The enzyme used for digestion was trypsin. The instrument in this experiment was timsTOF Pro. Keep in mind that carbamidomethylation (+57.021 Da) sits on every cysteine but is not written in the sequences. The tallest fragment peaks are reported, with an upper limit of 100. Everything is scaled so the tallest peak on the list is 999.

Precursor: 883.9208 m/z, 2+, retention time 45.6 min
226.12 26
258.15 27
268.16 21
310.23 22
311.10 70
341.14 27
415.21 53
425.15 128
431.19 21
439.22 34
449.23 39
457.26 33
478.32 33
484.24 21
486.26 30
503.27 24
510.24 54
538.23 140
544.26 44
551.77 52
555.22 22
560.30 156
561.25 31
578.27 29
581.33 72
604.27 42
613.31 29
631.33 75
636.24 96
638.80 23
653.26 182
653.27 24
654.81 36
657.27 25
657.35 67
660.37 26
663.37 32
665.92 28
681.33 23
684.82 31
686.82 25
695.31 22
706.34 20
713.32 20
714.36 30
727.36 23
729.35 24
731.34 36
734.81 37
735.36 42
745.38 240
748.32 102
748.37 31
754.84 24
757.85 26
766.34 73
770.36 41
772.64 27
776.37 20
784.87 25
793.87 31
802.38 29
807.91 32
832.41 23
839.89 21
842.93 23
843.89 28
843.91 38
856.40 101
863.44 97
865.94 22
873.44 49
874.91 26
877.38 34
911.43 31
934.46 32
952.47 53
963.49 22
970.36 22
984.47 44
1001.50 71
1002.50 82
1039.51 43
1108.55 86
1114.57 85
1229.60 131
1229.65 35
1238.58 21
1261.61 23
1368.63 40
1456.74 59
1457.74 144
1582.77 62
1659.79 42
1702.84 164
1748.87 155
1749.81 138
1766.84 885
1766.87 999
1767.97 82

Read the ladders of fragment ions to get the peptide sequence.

The neutral mass is 1765.827 Da for the 2+ precursor at m/z 883.9208.

y-ion ladder, read starting at the C-terminus, from H2O plus a proton (19.018):
y? 503.27: +484.25 = a gap (residues unknown)
y? 560.30: +57.03 = G
y? 631.33: +71.03 = A
y? 745.38: +114.05 = N
y? 873.44: +128.06 = Q
y? 1001.50: +128.06 = Q
y? 1114.57: +113.07 = L/I
y? 1229.60: +115.03 = D
y? 1456.74: +227.14 = a gap that fits A + R, or L/I + N, or Q + V (order open)
End of the y ladder to MH+: 310.09 = a gap that fits M(+15.99) + Y (order open)

The b-ion series, read from the N-terminus, with a start of 1.007 (one proton):
b2 311.10: +310.09 = a gap that fits M(+15.99) + Y (order open)
b3 425.15: +114.05 = N
b4 538.23: +113.08 = L/I
b5 653.26: +115.03 = D
b6 766.34: +113.08 = L/I

Together the steps give <310.09>NLDLQQNAG<484.25>, with each open stretch written as its mass. I and L are not distinguished.

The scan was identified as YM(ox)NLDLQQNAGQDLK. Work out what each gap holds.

- YM(ox): calculated 310.099, observed 310.09
- QDLK: calculated 484.265, observed 484.25
The whole peptide comes to 1765.830 Da, against 1765.827 measured.

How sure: 99%
Interpreted peaks:
ion	m/z
y4	503.27
y5	560.30
y6	631.33
y7	745.38
y8	873.44
y9	1001.50
y10	1114.57
y11	1229.60
y13	1456.74
y14²⁺	802.38
b2	311.10
b3	425.15
b4	538.23
b5	653.26
b6	766.34
y4-NH3	486.26
y7-H2O	727.36
y8-NH3	856.40
y9-NH3	984.47
y14-NH3²⁺	793.87
b5-NH3	636.24
b6-H2O	748.32
b7-NH3	877.38
a4	510.24
prec-H2O²⁺	874.91
prec	1766.84
y9 iso1	1002.50
Another precursor seems to contribute: IATLEAESFINEHHR [z=2] - y3 449.23, y4 578.27, y7 952.47, y11 1368.63